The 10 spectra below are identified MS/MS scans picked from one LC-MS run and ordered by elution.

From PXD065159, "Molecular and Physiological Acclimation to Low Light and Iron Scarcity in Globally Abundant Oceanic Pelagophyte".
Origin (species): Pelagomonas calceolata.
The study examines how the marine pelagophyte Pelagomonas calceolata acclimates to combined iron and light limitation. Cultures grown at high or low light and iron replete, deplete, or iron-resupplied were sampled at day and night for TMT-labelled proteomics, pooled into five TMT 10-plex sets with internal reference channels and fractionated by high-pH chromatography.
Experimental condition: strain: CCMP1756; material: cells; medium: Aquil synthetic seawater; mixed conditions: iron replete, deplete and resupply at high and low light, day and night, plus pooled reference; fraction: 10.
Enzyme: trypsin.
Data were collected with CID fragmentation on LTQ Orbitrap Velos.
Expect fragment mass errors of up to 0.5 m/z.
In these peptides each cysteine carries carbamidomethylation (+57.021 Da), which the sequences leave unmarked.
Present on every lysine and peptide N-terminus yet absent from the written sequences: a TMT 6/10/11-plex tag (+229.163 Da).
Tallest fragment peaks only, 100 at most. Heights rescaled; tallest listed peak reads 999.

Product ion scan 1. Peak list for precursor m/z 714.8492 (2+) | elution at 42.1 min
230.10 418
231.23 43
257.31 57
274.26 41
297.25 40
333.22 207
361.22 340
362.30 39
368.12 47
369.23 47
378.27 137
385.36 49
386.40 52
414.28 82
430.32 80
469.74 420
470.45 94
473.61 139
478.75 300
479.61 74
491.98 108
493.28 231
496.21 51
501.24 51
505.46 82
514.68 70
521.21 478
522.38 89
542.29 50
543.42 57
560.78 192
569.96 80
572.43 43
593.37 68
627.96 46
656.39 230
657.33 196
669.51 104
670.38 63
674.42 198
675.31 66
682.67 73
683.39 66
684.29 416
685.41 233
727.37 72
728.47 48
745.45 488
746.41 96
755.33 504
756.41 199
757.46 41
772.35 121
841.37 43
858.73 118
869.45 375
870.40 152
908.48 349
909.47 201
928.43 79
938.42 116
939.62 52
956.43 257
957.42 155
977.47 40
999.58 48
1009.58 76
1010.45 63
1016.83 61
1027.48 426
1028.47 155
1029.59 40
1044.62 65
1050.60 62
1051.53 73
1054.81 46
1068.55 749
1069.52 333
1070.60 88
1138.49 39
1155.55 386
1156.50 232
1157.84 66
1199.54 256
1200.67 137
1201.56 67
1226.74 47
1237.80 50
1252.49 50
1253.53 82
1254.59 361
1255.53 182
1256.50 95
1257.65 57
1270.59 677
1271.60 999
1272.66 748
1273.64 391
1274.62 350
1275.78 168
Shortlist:
- MCYANSAQVR: 0.99
Calculated monoisotopic mass: 1427.6852 Da
Bonds covered: 9 of 9
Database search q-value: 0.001
What each peak is: 274.26 y2; 333.22 a1; 361.22 b1; 362.30 b1 iso1; 493.28 a2; 521.21 b2; 522.38 b2 iso1; 542.29 y5-H2O; 656.39 a3 or y6-H2O; 674.42 y6; 675.31 y6 iso1; 684.29 b3; 685.41 b3 iso1; 745.45 y7; 746.41 y7 iso1; 755.33 b4; 756.41 b4 iso1; 841.37 a5; 869.45 b5; 870.40 b5 iso1; 908.48 y8; 909.47 y8 iso1; 928.43 a6; 938.42 b6-H2O; 956.43 b6; 957.42 b6 iso1; 1009.58 b7-H2O; 1027.48 b7; 1028.47 b7 iso1; 1051.53 y9-NH3; 1068.55 y9; 1069.52 y9 iso1; 1138.49 b8-NH3; 1155.55 b8; 1156.50 b8 iso1; 1254.59 b9; 1255.53 b9 iso1

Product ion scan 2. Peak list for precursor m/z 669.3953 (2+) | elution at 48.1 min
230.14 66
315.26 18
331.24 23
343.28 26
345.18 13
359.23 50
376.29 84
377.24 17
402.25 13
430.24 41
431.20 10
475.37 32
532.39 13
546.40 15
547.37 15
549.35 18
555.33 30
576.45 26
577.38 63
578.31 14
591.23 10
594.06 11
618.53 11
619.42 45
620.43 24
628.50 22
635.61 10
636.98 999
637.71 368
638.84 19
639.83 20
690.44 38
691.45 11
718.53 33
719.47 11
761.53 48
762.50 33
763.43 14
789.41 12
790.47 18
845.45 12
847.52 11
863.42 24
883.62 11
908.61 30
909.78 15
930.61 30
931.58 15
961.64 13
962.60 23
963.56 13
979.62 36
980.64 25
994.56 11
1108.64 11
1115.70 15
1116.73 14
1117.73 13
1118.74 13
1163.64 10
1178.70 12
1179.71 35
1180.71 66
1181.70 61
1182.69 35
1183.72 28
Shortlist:
- EAFANTVK: 0.99
Calculated monoisotopic mass: 1336.7756 Da
Bonds covered: 7 of 7
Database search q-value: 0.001
What each peak is: 331.24 a1; 359.23 b1; 376.29 y1; 377.24 y1 iso1; 430.24 b2; 431.20 b2 iso1; 475.37 y2; 576.45 y3; 577.38 b3; 578.31 b3 iso1; 690.44 y4; 691.45 y4 iso1; 761.53 y5; 863.42 b6; 908.61 y6; 909.78 y6 iso1; 979.62 y7; 980.64 y7 iso1

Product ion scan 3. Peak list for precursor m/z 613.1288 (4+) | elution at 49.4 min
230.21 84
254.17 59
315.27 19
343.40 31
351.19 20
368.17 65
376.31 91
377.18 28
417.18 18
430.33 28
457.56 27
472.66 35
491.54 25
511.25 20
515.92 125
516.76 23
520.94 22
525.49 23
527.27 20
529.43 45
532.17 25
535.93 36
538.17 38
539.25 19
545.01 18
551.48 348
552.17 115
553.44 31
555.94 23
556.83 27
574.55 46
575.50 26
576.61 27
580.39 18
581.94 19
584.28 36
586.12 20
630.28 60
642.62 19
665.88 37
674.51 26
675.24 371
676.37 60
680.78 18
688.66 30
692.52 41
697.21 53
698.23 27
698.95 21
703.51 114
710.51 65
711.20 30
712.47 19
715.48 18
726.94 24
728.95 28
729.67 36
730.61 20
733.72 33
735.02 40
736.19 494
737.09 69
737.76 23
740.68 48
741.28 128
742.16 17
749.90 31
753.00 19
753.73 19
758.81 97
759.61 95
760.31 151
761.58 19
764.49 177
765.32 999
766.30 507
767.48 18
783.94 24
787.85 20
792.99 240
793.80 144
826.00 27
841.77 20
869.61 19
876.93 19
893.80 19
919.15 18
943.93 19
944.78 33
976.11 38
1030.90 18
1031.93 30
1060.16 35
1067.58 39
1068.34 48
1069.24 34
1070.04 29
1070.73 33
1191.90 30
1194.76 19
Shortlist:
- LNGQSFKDAPTVKK: 0.99
Calculated monoisotopic mass: 2448.4876 Da
Bonds covered: 5 of 13
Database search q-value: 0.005
What each peak is: 343.40 b1; 376.31 y1; 377.18 y1 iso1; 515.92 y5++; 551.48 y6++; 675.24 b8++; 703.51 y13+++; 710.51 b9++; 758.81 b10++

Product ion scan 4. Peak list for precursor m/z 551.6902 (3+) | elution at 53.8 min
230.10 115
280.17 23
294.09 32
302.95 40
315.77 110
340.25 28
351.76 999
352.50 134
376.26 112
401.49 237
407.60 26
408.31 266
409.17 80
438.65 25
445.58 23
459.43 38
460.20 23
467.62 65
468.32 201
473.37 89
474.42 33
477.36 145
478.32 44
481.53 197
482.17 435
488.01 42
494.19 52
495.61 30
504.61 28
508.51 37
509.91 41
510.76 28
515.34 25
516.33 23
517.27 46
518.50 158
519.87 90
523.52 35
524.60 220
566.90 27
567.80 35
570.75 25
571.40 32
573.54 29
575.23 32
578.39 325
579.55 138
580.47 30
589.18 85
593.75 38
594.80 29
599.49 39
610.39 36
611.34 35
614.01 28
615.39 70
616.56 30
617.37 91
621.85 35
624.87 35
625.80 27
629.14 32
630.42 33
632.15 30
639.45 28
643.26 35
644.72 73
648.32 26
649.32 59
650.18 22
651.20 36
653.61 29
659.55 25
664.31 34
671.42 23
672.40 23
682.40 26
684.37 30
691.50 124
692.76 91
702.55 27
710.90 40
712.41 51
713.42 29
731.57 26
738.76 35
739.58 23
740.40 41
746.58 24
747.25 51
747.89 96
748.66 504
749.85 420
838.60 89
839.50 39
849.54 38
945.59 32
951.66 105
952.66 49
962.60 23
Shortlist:
- KDIFITTK: 0.99
Calculated monoisotopic mass: 1652.0481 Da
Bonds covered: 6 of 7
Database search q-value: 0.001
What each peak is: 351.76 b2++; 376.26 y1; 408.31 b3++; 477.36 y2; 478.32 y2 iso1; 482.17 b4++; 578.39 y3; 579.55 y3 iso1; 589.18 b6++; 691.50 y4; 702.55 b2; 838.60 y5; 839.50 y5 iso1; 951.66 y6; 952.66 y6 iso1; 962.60 b4

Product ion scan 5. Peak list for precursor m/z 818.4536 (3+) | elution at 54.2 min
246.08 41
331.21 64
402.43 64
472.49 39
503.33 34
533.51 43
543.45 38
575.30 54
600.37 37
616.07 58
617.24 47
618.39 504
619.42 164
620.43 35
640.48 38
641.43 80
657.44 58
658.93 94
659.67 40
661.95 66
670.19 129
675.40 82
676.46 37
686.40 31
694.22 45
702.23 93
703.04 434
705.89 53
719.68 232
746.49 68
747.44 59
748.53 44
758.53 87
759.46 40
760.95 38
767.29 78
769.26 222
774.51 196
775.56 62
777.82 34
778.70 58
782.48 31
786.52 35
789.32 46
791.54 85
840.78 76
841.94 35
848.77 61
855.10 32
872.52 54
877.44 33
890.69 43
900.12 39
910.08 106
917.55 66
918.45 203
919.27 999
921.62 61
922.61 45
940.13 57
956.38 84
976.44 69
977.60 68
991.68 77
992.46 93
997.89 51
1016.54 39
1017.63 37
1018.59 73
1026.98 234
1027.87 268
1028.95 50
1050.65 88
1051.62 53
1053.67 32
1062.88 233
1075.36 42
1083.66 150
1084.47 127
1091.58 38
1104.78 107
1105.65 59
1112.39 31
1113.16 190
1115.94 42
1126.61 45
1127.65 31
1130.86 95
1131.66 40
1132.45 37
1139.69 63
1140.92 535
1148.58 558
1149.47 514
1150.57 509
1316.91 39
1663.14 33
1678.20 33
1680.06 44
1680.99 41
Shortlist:
- TATDGVFESSKNTNAALLR: 0.99
Calculated monoisotopic mass: 2452.3327 Da
Bonds covered: 14 of 18
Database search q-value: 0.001
What each peak is: 331.21 b1; 402.43 b2; 472.49 y4; 503.33 b3; 543.45 y5; 600.37 b4-H2O; 618.39 b4; 619.42 b4 iso1; 658.93 y10++; 675.40 b5; 676.46 b5 iso1; 702.23 y11++; 758.53 y7; 759.46 y7 iso1; 774.51 b6; 775.56 b6 iso1; 791.54 b11++; 872.52 y8; 918.45 y15++; 921.62 b7; 922.61 b7 iso1; 956.38 b14++; 991.68 b15++; 1026.98 b16++ or y17++; 1050.65 b8; 1051.62 b8 iso1; 1083.66 b17++; 1316.91 y10; 1680.06 y13; 1680.99 y13 iso1

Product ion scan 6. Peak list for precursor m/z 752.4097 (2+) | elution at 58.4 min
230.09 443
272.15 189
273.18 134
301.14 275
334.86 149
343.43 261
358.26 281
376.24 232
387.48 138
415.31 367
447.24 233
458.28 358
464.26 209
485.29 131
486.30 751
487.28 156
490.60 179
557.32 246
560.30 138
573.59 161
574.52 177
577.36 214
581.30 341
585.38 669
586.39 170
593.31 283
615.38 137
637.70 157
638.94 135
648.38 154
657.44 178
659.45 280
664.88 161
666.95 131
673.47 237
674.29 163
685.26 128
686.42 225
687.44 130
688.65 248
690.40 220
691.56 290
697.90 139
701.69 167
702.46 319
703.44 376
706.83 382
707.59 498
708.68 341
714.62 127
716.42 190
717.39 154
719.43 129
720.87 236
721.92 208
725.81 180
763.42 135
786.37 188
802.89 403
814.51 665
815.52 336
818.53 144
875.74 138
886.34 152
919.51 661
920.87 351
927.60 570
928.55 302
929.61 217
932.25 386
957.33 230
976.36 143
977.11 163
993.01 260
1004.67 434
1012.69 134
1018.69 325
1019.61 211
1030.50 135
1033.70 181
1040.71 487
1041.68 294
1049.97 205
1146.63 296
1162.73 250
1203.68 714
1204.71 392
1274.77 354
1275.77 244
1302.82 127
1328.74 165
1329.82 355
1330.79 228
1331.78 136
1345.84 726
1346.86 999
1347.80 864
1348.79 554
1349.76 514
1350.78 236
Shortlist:
- AGGAVTQLLCER: 0.99
Calculated monoisotopic mass: 1502.8078 Da
Bonds covered: 10 of 11
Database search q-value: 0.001
What each peak is: 301.14 b1; 358.26 b2; 415.31 b3; 447.24 y3-NH3; 464.26 y3; 486.30 b4; 487.28 b4 iso1; 557.32 a5; 560.30 y4-NH3; 577.36 y4; 585.38 b5; 586.39 b5 iso1; 686.42 b6; 687.44 b6 iso1; 690.40 y5; 814.51 b7; 815.52 b7 iso1; 818.53 y6; 919.51 y7; 927.60 b8; 928.55 b8 iso1; 1012.69 a9; 1018.69 y8; 1019.61 y8 iso1; 1040.71 b9; 1041.68 b9 iso1; 1146.63 y10; 1203.68 y11; 1204.71 y11 iso1; 1329.82 b11; 1330.79 b11 iso1

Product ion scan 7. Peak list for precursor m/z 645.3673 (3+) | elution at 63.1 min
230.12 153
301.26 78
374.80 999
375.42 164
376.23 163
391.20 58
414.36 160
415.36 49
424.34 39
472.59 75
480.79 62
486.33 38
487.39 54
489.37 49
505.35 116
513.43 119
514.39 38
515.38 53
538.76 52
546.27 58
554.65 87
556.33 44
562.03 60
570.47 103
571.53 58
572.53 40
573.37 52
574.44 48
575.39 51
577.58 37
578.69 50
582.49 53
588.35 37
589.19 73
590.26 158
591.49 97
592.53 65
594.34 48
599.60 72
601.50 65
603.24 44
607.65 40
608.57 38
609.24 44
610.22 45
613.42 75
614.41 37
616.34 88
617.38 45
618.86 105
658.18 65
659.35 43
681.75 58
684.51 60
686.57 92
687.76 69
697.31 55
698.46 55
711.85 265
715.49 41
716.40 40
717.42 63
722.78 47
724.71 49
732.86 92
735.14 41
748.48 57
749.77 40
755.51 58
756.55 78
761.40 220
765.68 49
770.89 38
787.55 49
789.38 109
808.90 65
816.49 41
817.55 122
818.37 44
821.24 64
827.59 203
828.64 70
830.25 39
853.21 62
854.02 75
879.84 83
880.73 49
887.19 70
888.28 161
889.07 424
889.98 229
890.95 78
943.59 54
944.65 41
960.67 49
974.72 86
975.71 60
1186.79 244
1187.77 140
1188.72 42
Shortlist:
- ALVGWAFPDSREK: 0.99
Calculated monoisotopic mass: 1933.0827 Da
Bonds covered: 9 of 12
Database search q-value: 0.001
What each peak is: 301.26 b1; 374.80 y4++; 414.36 b2; 415.36 b2 iso1; 480.79 y6++; 487.39 y2-H2O; 505.35 y2; 513.43 b3; 514.39 b3 iso1; 554.65 y7++; 570.47 b4; 590.26 y8++; 711.85 y10++; 715.49 b11++; 748.48 y4; 756.55 b5; 761.40 y11++; 817.55 y12++; 827.59 b6; 828.64 b6 iso1; 960.67 y6; 974.72 b7; 975.71 b7 iso1; 1186.79 b9; 1187.77 b9 iso1

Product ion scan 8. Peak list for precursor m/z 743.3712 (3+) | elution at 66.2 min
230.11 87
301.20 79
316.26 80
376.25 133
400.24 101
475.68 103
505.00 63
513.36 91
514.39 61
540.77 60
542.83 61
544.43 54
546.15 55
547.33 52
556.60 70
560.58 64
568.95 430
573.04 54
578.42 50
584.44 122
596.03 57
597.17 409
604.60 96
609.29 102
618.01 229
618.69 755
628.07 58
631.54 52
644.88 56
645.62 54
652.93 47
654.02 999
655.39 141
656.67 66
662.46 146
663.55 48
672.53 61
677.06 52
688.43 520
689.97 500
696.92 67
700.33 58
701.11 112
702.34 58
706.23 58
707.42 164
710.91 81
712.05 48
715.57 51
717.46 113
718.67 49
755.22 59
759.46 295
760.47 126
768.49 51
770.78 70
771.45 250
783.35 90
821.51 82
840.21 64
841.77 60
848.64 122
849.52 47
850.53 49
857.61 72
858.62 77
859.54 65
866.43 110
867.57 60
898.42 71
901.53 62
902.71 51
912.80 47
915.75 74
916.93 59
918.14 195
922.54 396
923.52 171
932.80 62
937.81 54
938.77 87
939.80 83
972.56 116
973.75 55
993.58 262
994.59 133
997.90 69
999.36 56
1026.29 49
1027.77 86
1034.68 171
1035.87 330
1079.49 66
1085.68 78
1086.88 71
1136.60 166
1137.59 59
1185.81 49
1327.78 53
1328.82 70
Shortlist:
- SNLYNEEGVAYAPWMVR: 0.99
Calculated monoisotopic mass: 2227.0935 Da
Bonds covered: 10 of 16
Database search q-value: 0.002
What each peak is: 544.43 b3; 568.95 b8++; 609.29 b9-H2O++; 618.69 b9++; 654.02 b10++; 688.43 y5; 707.42 b4; 759.46 y6; 760.47 y6 iso1; 821.51 b5; 922.54 y7; 923.52 y7 iso1; 993.58 y8; 994.59 y8 iso1; 1027.77 b16++; 1079.49 b7; 1136.60 b8; 1137.59 b8 iso1

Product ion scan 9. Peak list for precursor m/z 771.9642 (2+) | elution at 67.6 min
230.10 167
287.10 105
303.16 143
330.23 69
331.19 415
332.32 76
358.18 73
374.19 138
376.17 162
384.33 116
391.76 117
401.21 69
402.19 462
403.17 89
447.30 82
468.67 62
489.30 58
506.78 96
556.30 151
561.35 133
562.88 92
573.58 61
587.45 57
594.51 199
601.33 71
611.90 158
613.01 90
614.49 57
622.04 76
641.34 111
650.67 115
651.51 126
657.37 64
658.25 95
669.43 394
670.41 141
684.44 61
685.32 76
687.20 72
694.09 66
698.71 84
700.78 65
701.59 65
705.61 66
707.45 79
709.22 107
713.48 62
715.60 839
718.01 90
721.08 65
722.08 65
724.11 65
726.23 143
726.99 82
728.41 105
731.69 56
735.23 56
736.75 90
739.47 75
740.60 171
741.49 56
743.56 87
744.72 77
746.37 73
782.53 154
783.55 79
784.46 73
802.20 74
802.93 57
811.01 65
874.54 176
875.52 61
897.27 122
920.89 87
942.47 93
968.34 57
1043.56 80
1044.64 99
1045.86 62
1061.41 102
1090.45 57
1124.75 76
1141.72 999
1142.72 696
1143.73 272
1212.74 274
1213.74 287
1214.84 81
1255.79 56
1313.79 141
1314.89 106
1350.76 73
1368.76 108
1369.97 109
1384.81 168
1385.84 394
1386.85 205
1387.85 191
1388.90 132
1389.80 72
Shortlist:
- TAPGLICTVLLR: 0.99
Calculated monoisotopic mass: 1541.9166 Da
Bonds covered: 11 of 11
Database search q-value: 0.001
What each peak is: 303.16 a1; 331.19 b1; 374.19 a2; 384.33 b2-H2O or y3-NH3; 401.21 y3; 402.19 b2; 403.17 b2 iso1; 556.30 b4; 601.33 y5; 641.34 a5; 651.51 b5-H2O; 669.43 b5; 670.41 b5 iso1; 782.53 b6; 783.55 b6 iso1; 874.54 y7; 875.52 y7 iso1; 942.47 b7; 1043.56 b8; 1044.64 y9; 1141.72 y10; 1212.74 y11; 1255.79 b10; 1350.76 b11-H2O; 1368.76 b11

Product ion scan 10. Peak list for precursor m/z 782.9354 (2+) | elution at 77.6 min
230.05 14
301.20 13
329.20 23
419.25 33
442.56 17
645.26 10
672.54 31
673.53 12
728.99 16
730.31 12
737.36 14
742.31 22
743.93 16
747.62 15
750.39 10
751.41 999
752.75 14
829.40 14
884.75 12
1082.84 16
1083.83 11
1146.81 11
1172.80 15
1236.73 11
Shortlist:
- VLTEVLM[+15.9949]DMLR: 0.90
Calculated monoisotopic mass: 1563.8567 Da
Bonds covered: 3 of 10
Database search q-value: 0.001
What each peak is: 329.20 b1; 419.25 y3; 672.54 b4; 673.53 b4 iso1